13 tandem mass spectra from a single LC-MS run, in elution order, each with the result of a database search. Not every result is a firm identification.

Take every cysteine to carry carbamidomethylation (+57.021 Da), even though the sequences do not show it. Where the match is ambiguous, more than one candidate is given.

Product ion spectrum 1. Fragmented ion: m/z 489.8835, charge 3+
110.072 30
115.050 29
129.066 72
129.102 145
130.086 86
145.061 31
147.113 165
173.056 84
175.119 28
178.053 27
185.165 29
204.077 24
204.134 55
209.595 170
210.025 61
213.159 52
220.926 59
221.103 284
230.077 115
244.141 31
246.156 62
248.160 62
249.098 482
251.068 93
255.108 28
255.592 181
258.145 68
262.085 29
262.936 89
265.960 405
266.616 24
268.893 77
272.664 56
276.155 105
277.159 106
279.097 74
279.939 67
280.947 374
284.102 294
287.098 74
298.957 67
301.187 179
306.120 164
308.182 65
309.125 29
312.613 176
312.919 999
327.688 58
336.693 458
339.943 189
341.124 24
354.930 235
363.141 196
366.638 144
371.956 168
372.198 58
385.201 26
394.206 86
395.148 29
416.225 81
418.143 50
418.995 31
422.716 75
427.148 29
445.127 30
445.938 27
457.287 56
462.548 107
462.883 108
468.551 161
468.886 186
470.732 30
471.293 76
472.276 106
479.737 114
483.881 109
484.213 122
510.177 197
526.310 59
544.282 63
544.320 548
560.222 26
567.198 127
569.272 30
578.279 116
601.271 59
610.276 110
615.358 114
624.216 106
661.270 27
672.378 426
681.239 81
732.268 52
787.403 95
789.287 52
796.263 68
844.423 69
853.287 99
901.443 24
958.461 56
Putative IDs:
  VQDCNGDQTTTTK (outside chance)
Annotated peaks:
mz,ion
147.113,y1
248.160,y2
276.155,y5^2
789.287,b7
129.102,y1-H2O
130.086,y1-NH3
483.881,precursor-H2O^3
484.213,precursor-NH3^3

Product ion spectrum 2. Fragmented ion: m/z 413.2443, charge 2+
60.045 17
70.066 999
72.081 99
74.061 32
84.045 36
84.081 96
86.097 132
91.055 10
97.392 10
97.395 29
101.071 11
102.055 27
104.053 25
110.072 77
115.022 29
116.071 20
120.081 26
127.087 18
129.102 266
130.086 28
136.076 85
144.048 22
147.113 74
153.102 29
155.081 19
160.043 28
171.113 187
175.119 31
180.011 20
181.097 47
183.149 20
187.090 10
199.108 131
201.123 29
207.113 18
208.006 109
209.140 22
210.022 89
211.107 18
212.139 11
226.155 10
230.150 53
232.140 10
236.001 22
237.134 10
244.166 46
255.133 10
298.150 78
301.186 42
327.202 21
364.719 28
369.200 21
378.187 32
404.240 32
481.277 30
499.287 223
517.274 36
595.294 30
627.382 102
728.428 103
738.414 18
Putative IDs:
  SAPKPTPK (outside chance)
  PTTKPPGK (outside chance)
Annotated peaks, taking the likeliest candidate:
mz,ion
147.113,y1
244.166,y2
481.277,b5
129.102,y1-H2O
130.086,y1-NH3
226.155,y2-H2O
327.202,y3-H2O
232.140,b5-H2O^2
60.045,a1
404.240,precursor-H2O^2
70.066,imm. P
74.061,imm. T
84.081,imm. K-NH3

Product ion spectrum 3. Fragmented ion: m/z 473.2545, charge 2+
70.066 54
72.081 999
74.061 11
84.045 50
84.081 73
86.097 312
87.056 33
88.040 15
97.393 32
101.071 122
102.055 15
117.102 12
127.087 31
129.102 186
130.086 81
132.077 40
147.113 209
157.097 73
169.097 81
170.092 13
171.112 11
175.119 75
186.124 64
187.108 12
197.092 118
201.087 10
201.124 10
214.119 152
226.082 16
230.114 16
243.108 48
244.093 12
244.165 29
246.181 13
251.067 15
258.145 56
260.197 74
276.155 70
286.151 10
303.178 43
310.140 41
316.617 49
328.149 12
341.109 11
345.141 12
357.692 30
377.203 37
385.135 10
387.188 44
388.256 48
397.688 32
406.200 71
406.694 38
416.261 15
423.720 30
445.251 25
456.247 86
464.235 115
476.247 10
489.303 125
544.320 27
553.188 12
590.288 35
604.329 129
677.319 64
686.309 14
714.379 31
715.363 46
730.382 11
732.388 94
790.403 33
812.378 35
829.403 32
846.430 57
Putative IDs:
  VNQLDTAGK (favoured)
Annotated peaks:
mz,ion
147.113,y1
604.329,y6
732.388,y7
846.430,y8
423.720,y8^2
214.119,b2
129.102,y1-H2O
130.086,y1-NH3
187.108,y2-NH3
258.145,y3-NH3
714.379,y7-H2O
715.363,y7-NH3
357.692,y7-H2O^2
829.403,y8-NH3
197.092,b2-NH3
186.124,a2
230.114,int TAG
243.108,int NQ
345.141,int DTAG
72.081,imm. V
74.061,imm. T
84.045,imm. Q-NH3
84.081,imm. K-NH3
86.097,imm. L/I
87.056,imm. N
88.040,imm. D
101.071,imm. Q

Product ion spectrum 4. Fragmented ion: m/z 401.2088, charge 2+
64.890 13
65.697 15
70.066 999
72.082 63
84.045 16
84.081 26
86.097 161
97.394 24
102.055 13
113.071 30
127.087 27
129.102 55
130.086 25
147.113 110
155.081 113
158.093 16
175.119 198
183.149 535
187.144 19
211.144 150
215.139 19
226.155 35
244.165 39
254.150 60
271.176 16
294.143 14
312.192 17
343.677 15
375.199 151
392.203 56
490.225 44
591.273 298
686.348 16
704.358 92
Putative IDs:
  PLTDAER (favoured)
Annotated peaks:
mz,ion
175.119,y1
375.199,y3
490.225,y4
591.273,y5
704.358,y6
211.144,b2
312.192,b3
158.093,y1-NH3
686.348,y6-H2O
343.677,y6-H2O^2
183.149,a2
392.203,precursor-H2O^2
187.144,int LT-CO
215.139,int LT
70.066,imm. P
84.045,imm. E-H2O
86.097,imm. L/I
102.055,imm. E

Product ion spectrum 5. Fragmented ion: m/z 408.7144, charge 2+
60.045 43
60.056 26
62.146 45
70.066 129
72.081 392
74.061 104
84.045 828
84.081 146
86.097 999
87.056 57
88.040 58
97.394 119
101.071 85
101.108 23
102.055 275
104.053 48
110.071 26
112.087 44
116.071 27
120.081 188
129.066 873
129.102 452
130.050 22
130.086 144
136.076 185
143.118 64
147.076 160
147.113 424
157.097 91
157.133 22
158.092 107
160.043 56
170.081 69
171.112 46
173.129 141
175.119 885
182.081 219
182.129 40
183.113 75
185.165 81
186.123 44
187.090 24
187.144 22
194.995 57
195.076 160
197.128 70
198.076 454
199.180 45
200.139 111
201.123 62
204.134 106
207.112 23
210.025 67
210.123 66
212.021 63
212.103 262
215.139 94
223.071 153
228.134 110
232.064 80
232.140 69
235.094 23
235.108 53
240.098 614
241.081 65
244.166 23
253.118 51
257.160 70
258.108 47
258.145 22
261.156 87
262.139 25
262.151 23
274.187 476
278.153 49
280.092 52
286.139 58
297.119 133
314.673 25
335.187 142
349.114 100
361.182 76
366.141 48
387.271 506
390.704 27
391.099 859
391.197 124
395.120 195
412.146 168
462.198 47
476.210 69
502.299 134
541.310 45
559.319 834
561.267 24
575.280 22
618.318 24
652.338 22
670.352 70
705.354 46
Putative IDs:
  EQGDLVR (probable)
Precursor mass error: +0.6 ppm | Cleavages seen: 5 of 6
Annotated peaks:
mz,ion
175.119,y1
274.187,y2
387.271,y3
502.299,y4
559.319,y5
258.108,b2
158.092,y1-NH3
257.160,y2-NH3
541.310,y5-H2O
670.352,y6-NH3
335.187,y6-H2O^2
240.098,b2-H2O
241.081,b2-NH3
297.119,b3-H2O
412.146,b4-H2O
102.055,a1
286.139,int GDL
72.081,imm. V
84.045,imm. E-H2O
86.097,imm. L/I
88.040,imm. D
101.071,imm. Q
112.087,imm. R-NH3

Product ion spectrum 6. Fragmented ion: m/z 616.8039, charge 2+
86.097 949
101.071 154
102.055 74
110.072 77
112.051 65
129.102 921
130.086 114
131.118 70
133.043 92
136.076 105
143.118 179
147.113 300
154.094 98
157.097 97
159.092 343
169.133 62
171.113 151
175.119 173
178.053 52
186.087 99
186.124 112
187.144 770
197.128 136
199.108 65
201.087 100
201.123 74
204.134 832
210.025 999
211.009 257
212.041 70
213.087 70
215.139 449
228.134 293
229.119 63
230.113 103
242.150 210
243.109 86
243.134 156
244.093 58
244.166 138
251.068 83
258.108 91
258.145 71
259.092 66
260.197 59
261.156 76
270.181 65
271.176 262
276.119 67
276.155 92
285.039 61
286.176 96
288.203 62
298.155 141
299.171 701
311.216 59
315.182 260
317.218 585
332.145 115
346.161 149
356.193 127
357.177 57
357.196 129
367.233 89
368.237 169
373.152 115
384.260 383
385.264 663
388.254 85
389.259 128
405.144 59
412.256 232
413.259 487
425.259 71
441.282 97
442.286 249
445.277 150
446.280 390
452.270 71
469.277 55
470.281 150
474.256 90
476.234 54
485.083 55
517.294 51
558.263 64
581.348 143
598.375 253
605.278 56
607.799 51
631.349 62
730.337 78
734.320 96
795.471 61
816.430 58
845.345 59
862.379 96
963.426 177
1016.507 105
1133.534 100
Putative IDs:
  VGITDDEEINK (probable)
Precursor mass error: +0.0 ppm | Cleavages seen: 6 of 10 | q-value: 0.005
Annotated peaks:
mz,ion
147.113,y1
261.156,y2
862.379,y7
963.426,y8
1133.534,y10
157.097,b2
270.181,b3
130.086,y1-NH3
845.345,y7-NH3
558.263,y10-H2O^2
129.102,a2
607.799,precursor-H2O^2
86.097,imm. L/I
102.055,imm. E

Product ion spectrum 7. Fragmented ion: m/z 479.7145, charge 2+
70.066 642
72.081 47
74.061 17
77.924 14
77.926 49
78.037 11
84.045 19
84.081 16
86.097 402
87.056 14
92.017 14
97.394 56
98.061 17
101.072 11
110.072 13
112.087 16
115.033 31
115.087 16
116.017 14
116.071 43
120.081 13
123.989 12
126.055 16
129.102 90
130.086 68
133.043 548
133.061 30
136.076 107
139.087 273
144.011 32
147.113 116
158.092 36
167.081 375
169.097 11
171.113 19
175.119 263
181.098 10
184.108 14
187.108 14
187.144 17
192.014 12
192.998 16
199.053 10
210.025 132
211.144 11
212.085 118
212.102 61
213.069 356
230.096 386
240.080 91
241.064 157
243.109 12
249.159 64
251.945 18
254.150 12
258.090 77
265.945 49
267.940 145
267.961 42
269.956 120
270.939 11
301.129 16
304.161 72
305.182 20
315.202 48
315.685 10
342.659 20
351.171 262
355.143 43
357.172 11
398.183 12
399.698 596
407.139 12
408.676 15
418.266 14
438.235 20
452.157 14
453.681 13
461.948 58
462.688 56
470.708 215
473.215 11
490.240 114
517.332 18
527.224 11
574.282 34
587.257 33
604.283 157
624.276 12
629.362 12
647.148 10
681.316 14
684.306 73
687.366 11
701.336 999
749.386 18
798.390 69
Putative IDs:
  CPPPCTAR (uncertain)
Annotated peaks:
mz,ion
175.119,y1
604.283,y5
701.336,y6
351.171,y6^2
798.390,y7
399.698,y7^2
258.090,b2
355.143,b3
158.092,y1-NH3
587.257,y5-NH3
684.306,y6-NH3
342.659,y6-NH3^2
240.080,b2-H2O
133.043,a1
230.096,a2
470.708,precursor-H2O^2
527.224,int PPCTA
624.276,int PPPCTA
70.066,imm. P
74.061,imm. T
112.087,imm. R-NH3

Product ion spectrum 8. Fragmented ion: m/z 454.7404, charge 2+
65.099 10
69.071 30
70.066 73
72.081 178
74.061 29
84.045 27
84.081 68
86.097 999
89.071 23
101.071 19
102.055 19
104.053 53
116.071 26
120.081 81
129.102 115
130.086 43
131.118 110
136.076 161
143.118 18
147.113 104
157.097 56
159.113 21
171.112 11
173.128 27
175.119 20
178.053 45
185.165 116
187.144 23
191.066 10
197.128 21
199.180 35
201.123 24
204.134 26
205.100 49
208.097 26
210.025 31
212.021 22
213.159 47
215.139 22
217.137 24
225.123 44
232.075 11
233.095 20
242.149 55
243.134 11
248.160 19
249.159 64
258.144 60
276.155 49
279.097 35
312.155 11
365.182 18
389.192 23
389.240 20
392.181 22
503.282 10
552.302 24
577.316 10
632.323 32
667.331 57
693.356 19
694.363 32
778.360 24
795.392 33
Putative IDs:
  ALGDYLEK (favoured)
Annotated peaks:
mz,ion
147.113,y1
276.155,y2
389.240,y3
552.302,y4
667.331,y5
242.149,b3
129.102,y1-H2O
130.086,y1-NH3
258.144,y2-H2O
143.118,int LG-CO
171.112,int LG
215.139,int LE-CO
225.123,int LE-H2O
243.134,int LE
279.097,int DY
392.181,int DYL
84.045,imm. E-H2O
84.081,imm. K-NH3
86.097,imm. L/I
102.055,imm. E
136.076,imm. Y

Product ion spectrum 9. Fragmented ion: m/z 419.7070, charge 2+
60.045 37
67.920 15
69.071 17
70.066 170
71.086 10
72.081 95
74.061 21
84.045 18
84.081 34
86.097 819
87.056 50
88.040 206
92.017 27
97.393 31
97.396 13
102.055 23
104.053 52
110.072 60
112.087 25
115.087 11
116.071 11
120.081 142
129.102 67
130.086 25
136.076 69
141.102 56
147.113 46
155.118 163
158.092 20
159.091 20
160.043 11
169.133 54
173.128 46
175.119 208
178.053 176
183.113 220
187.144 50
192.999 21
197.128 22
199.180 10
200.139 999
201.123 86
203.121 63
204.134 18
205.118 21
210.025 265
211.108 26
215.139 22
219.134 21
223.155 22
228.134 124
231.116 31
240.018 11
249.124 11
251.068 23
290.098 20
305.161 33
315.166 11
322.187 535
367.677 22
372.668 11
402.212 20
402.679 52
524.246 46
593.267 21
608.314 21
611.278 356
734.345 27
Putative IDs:
  NLSSDFR (outside chance)
Annotated peaks:
mz,ion
175.119,y1
322.187,y2
524.246,y4
611.278,y5
228.134,b2
315.166,b3
158.092,y1-NH3
305.161,y2-NH3
593.267,y5-H2O
211.108,b2-NH3
87.056,a1
200.139,a2
173.128,int LS-CO
183.113,int LS-H2O
201.123,int LS
290.098,int SSD
60.045,imm. S
86.097,imm. L/I
88.040,imm. D
112.087,imm. R-NH3
120.081,imm. F

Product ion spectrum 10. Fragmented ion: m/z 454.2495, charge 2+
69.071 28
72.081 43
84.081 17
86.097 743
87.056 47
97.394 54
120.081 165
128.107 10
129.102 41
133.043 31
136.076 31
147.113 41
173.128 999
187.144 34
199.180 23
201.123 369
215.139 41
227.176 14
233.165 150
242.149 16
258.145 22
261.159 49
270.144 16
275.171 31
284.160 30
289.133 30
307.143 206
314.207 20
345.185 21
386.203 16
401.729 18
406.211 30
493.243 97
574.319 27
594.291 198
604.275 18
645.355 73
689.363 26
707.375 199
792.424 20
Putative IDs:
  SILSLSCK (outside chance)
  SLLSISCK (outside chance)
Annotated peaks, taking the likeliest candidate:
mz,ion
147.113,y1
307.143,y2
594.291,y5
707.375,y6
201.123,b2
314.207,b3
129.102,y1-H2O
289.133,y5-NH3^2
689.363,y6-H2O
345.185,y6-H2O^2
401.729,y7-H2O^2
173.128,a2
199.180,int IL-CO
227.176,int IL
84.081,imm. K-NH3
86.097,imm. L/I
133.043,imm. C(cam)

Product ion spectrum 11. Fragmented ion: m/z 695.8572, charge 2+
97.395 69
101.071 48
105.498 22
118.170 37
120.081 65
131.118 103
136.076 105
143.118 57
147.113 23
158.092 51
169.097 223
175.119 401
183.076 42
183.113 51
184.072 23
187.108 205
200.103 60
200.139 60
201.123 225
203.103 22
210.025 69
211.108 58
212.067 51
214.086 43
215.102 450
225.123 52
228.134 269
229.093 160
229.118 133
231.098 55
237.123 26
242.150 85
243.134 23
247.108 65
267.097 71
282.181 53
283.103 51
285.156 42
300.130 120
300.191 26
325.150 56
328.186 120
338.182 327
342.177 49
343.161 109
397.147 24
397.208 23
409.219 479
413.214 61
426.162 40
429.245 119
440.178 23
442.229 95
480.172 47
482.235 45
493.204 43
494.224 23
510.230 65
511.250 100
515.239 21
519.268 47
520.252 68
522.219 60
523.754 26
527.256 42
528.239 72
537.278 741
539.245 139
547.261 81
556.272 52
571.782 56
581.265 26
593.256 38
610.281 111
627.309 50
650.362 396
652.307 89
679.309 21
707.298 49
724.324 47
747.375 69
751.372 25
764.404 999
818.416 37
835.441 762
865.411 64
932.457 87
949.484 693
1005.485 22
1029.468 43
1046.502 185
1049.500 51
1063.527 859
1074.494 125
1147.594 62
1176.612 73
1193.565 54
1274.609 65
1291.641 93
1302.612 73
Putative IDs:
  VDINNANIQAYR (secure)
Precursor mass error: -0.2 ppm | Cleavages seen: 11 of 11 | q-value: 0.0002
Annotated peaks:
mz,ion
175.119,y1
338.182,y2
409.219,y3
537.278,y4
650.362,y5
764.404,y6
835.441,y7
949.484,y8
1063.527,y9
1176.612,y10
1291.641,y11
215.102,b2
328.186,b3
442.229,b4
556.272,b5
627.309,b6
158.092,y1-NH3
519.268,y4-H2O
520.252,y4-NH3
747.375,y6-NH3
818.416,y7-NH3
932.457,y8-NH3
1046.502,y9-NH3
523.754,y9-NH3^2
1274.609,y11-NH3
539.245,b5-NH3
610.281,b6-NH3
724.324,b7-NH3
187.108,a2
300.191,a3
200.103,int QA
200.139,int IN-CO
201.123,int DI-CO
228.134,int IN
229.093,int NN
229.118,int DI
242.150,int IQ
300.130,int NNA
342.177,int INN
343.161,int DIN
413.214,int INNA
101.071,imm. Q
136.076,imm. Y

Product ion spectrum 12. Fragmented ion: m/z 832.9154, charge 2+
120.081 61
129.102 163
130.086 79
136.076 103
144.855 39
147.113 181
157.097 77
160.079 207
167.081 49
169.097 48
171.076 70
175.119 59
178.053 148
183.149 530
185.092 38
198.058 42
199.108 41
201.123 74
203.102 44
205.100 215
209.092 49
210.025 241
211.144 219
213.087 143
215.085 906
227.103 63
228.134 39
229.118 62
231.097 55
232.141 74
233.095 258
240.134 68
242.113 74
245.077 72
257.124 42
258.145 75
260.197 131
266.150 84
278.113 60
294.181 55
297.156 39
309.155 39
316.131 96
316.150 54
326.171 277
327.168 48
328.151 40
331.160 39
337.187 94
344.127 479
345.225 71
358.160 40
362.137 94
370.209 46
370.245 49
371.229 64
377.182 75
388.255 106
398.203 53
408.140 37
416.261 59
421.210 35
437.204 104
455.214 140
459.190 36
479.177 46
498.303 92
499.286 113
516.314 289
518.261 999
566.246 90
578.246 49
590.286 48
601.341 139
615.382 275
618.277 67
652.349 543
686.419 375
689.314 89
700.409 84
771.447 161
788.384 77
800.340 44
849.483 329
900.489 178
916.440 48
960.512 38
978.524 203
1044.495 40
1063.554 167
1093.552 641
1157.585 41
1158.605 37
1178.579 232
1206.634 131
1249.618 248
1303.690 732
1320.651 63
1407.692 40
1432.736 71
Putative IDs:
  GVTSAADYEAVNAAIGR (favoured)
  GVTSAADYEAVNAALGR (outside chance)
Annotated peaks, taking the likeliest candidate:
mz,ion
175.119,y1
232.141,y2
345.225,y3
416.261,y4
601.341,y6
700.409,y7
771.447,y8
900.489,y9
1063.554,y10
1178.579,y11
1249.618,y12
1320.651,y13
1407.692,y14
157.097,b2
258.145,b3
240.134,b3-H2O
327.168,b4-H2O
398.203,b5-H2O
129.102,a2
136.076,imm. Y

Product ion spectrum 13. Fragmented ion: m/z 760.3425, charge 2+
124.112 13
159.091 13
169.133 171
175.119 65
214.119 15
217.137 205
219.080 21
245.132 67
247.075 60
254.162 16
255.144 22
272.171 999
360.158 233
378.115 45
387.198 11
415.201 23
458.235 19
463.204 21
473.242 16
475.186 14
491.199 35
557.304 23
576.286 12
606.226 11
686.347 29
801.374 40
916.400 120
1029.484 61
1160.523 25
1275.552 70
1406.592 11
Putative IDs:
  IMDMLDDEVADPR (secure)
Precursor mass error: +0.7 ppm | Cleavages seen: 12 of 12 | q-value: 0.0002
Annotated peaks:
mz,ion
175.119,y1
272.171,y2
387.198,y3
458.235,y4
557.304,y5
686.347,y6
801.374,y7
916.400,y8
1029.484,y9
1160.523,y10
1275.552,y11
1406.592,y12
245.132,b2
360.158,b3
491.199,b4
254.162,y2-H2O
255.144,y2-NH3
217.137,a2
463.204,a4
219.080,int MD-CO
247.075,int MD
378.115,int MDM
475.186,int DMLD

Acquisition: Digestion: trypsin. Instrument: Q Exactive; fragmentation: HCD.